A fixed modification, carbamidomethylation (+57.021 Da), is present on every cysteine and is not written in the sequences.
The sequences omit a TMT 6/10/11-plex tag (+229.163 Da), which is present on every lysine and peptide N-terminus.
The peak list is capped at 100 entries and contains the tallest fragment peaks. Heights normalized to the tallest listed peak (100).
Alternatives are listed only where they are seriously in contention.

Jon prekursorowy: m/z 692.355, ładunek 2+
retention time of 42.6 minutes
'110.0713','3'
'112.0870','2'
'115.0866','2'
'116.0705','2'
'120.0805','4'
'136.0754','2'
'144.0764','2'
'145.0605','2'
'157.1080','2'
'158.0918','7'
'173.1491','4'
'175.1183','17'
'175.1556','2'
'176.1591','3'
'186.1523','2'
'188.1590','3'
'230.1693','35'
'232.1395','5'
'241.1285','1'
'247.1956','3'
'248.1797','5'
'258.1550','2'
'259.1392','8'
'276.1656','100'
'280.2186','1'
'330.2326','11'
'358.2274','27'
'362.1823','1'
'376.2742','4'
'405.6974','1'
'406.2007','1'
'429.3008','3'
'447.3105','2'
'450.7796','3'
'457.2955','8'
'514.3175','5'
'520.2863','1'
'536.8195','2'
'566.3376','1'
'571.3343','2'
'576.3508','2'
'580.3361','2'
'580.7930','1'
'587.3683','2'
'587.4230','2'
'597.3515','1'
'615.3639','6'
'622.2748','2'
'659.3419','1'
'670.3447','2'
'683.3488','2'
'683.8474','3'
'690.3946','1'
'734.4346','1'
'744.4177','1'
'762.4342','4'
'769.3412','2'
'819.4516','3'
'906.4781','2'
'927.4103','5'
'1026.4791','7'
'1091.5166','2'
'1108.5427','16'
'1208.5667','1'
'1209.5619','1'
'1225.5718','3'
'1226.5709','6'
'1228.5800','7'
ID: QVGTFGSSDTR
Assignment confidence: confident, 99%
Competing matches: none in contention
Modifications: only the fixed ones | Formula: C55[13C]4H95N16[15N]O21 | Theoretical neutral mass: 1382.6993 Da | Share of listed intensity explained: 76% | Protein match: Kinesin-like protein KIF14 (Kif14, L0N7N1) | Location: 251-261 | Species: Mus musculus | Residues whose order the peaks leave open: S8-D9
Annotation: 175.12 y1, 276.17 y2, 622.27 y6, 769.34 y7, 927.41 y9, 1026.48 y10, 358.23 b1, 457.30 b2, 514.32 b3, 615.36 b4, 762.43 b5, 819.45 b6, 906.48 b7, 1108.54 b9, 157.11 y1-H2O, 158.09 y1-NH3, 258.16 y2-H2O, 259.14 y2-NH3, 597.35 b4-H2O, 744.42 b5-H2O, 1091.52 b9-NH3, 330.23 a1, 429.30 a2, 587.37 a4, 734.43 a5, 683.35 p-H2O^2+, 683.85 p-NH3^2+, 145.06 GS internal, 112.09 imm(R-NH3), 120.08 imm(F), 230.17 cleaved tag

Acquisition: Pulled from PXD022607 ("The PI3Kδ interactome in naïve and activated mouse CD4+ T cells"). Sample source (organism): Mus musculus. Affinity purification of biotin-tagged PI3K p110δ from primary mouse CD4+ T cells, compared with control purifications from BirA-only mice, identifies the p110δ interactome. Purifications from unstimulated and TCR-stimulated cells were compared, and the interactome of naïve CD4+ T cells was compared with that of IL-2-expanded T cell blasts. Three independent experiments were TMT10plex-labelled and pooled. Recorded for this sample: material: CD4+ T cell blasts; extract: streptavidin affinity purification; mixed: p110δ-AviTag vs control pull-down, unstimulated vs TCR-stimulated. Protease for the digest: trypsin. Acquisition: HCD on Q Exactive Plus.